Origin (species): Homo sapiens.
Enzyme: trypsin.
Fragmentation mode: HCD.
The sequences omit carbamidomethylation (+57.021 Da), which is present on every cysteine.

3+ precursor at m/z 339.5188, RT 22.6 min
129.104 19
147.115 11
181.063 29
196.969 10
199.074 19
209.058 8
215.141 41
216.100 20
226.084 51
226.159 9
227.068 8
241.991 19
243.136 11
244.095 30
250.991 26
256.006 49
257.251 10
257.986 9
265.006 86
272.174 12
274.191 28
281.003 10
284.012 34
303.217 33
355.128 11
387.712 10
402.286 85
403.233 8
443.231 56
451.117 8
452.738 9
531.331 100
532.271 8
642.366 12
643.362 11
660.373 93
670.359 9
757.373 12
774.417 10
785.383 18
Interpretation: IENEEVRK (confidence 0.99)
Monoisotopic mass: 1015.5298 Da
Mass error: +4.7 ppm
Share of listed intensity explained: 56%
Bond coverage: 6 of 7
Protein's organism: Homo sapiens
Assignments: y(1)-H2O (129.104), y(1) (147.115), a(2) (215.141), internal-EN-CO (216.100), internal-EN-H2O (226.084), b(2) (243.136), internal-EN (244.095), y(2) (303.217), y(6)^2 (387.712), y(3) (402.286), y(7)-H2O^2 (443.231), y(4) (531.331), y(5)-H2O (642.366), y(5) (660.373), y(6) (774.417)